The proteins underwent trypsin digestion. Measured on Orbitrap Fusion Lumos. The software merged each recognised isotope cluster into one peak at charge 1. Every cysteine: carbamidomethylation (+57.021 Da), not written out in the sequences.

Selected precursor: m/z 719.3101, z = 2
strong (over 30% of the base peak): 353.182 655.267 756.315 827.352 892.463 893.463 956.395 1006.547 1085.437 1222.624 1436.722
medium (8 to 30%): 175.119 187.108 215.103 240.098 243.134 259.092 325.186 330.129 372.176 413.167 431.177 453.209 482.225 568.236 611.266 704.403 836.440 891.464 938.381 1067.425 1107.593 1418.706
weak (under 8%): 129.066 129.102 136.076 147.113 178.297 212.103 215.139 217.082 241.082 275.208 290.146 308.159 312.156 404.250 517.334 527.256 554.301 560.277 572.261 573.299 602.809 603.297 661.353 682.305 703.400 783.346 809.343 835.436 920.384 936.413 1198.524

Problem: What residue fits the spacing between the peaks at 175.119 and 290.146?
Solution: Delta = 115.027; match: aspartate (D) (residue mass 115.027).

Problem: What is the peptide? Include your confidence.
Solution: [Gln->pyro-Glu]-QQIEEATSDYDR
Confidence: secure

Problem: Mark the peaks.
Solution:
- imm. Y, 136.076
- y1, 175.119
- a2, 212.103
- internal-IE-28, 215.139
- b2, 240.098
- internal-EE-18, 241.082
- internal-IE, 243.134
- internal-EE, 259.092
- y2, 290.146
- a3, 325.186
- internal-EEA, 330.129
- b3, 353.182
- internal-IEE, 372.176
- internal-EEAT, 431.177
- y3, 453.209
- b4, 482.225
- y4, 568.236
- b5, 611.266
- y5, 655.267
- b6, 682.305
- y6, 756.315
- b7, 783.346
- y7-18, 809.343
- y7, 827.352
- y8-18, 938.381
- y8, 956.395
- y9-18, 1067.425
- y9, 1085.437
- y10, 1198.524

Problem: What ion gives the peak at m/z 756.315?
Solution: m/z 756.315 is identified as y6, representing the last 6 residues (TSDYDR), charge 1+.

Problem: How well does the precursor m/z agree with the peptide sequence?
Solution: Theoretical m/z = 719.3101, thus error = +0.1 ppm.

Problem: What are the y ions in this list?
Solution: y1, y2, y3, y4, y5, y6, y7, y8, y9 and y10.